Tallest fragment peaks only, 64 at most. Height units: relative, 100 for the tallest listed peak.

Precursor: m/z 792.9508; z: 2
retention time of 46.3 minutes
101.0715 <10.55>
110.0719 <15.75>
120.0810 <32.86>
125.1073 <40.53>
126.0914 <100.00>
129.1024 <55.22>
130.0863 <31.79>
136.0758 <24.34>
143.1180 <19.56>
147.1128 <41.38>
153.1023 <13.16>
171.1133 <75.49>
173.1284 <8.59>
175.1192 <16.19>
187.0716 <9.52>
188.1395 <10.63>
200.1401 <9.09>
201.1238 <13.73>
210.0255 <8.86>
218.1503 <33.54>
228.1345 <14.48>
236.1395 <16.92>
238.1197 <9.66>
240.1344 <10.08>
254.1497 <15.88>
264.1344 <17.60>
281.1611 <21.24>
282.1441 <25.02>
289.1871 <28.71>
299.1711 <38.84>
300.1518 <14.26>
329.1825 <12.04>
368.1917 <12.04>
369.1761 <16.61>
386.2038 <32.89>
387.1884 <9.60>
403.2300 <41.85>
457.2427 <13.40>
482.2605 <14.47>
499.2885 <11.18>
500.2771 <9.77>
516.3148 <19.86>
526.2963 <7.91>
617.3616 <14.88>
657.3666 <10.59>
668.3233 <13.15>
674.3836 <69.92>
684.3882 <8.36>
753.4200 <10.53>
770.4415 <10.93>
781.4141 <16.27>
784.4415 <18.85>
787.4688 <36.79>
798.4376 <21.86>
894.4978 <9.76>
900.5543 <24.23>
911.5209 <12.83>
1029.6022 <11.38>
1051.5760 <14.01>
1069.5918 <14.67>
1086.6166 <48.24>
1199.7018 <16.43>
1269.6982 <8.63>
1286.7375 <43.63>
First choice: (+42.01)-KQSLGELIGTLNAAK
Confidence in the match: 0.99
PTMs: acetylation on the N-terminus | Calculated mass: 1583.8883 Da | Precursor mass error: -0.8 ppm | Observed mass: 1583.887 Da
Labelled peaks: Q immonium 101.07; y1-18 129.10; y1-17 130.09; a1 143.12; y1 147.11; b1 171.11; int GE 187.07; y2-18 200.14; y2-17 201.12; y2 218.15; int LN 228.13; b2-18 281.16; b2-17 282.14; y3 289.19; b2 299.17; y7-17^2 329.18; b3-18 368.19; b3-17 369.18; b3 386.20; int SLGE 387.19; y4 403.23; b4-17 482.26; b4 499.29; y5 516.31; b10-18^2 526.30; y6 617.36; b6-17 668.32; y7 674.38; b13^2 684.39; y8-17 770.44; b7-17 781.41; precursor-17^2 784.44; y8 787.47; b7 798.44; b8-17 894.50; y9 900.55; b8 911.52; y10 1029.60; b10-18 1051.58; b10 1069.59; y11 1086.62; y12 1199.70; y13-17 1269.70; y13 1286.74

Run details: Source species: Homo sapiens. Experimental condition: material: ejaculated spermatozoa. Enzymatic digestion was performed using trypsin. Fragmentation mode: HCD.